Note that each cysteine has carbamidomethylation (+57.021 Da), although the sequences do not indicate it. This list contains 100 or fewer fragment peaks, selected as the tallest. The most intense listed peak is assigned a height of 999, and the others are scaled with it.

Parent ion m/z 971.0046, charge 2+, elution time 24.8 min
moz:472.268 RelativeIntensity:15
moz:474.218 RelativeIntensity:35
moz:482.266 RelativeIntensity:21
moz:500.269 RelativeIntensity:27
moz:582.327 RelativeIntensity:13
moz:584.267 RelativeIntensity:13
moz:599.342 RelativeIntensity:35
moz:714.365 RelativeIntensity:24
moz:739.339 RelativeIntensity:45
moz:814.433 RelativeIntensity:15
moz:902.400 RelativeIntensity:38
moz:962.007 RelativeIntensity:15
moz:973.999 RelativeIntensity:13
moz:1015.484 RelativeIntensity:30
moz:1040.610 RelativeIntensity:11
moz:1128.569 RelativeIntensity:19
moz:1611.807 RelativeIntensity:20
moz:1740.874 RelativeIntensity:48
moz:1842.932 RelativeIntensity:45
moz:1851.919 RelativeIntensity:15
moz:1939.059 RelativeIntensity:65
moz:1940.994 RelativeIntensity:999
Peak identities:
474.218: y4
739.339: y6
902.400: y7
1015.484: y8
1128.569: y9
1740.874: y15
500.269: b5
599.342: b6
714.365: b7
584.267: y5-H2O
482.266: b5-H2O
962.007: prec-H2O²⁺
1940.994: prec
Leading candidate: VTEGLVDVILYHQPDDK - 99%
Modifications: none | Molecular formula: C87H137N21O29 | Calculated monoisotopic mass: 1939.9891 Da | Intensity explained: 86% | Cleavages seen: 9 of 16 | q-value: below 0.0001 | Species: Mus musculus | Neutral mass: 1939.995 Da

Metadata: The sample material stems from Mus musculus. Recorded for this sample: extract: BONCAT-labelled protein enrichment (DBCO beads). The peptides result from digestion with trypsin. Measured on timsTOF Pro.